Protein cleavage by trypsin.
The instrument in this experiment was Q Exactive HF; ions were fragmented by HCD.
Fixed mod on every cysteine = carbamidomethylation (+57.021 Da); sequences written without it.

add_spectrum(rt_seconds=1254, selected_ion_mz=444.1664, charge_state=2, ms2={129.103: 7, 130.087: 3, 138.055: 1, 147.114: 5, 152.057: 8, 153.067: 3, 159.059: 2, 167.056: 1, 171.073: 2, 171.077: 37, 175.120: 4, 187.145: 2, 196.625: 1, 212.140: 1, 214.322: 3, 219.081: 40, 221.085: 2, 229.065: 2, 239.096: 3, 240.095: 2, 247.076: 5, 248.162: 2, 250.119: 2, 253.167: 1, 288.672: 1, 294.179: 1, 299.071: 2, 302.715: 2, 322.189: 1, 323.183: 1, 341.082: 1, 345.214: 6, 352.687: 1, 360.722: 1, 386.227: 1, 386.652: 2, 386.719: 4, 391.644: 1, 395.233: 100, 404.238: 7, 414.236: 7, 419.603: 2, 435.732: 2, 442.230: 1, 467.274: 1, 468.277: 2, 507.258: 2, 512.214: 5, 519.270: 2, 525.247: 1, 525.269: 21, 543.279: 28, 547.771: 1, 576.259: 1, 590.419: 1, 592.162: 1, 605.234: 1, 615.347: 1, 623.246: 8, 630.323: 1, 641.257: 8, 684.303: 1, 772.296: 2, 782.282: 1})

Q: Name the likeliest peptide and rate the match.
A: DMES[+79.9663]PTK
Conf.: 0.99
Alternative assignments: none

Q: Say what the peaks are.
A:
ion	m/z
y1	147.11
y2	248.16
y3	345.21
y4	512.21
y5	641.26
y6	772.30
y6^2	386.65
b2	247.08
y1-18	129.10
y1-17	130.09
y4-98	414.24
y5-98	543.28
y5-18	623.25
b2-18	229.07
a2	219.08

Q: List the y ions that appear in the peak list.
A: y1, y2, y3, y4, y5 and y6.